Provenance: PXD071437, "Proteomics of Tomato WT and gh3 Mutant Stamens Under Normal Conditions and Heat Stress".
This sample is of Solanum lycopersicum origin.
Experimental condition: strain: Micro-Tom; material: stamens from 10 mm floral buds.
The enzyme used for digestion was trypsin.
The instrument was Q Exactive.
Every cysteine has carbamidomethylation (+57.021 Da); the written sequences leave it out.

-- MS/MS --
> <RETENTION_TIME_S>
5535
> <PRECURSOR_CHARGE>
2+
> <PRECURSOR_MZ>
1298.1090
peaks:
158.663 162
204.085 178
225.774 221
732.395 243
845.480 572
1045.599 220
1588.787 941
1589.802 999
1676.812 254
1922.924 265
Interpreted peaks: 732.395 -> y(7); 845.480 -> y(8); 1045.599 -> y(10); 1588.787 -> y(15); 1589.802 -> y(15)+i
Peptide: LSTGDSLDMSPMDEASIIANDATIK
How sure: tentative
Measured neutral mass: 2594.203 Da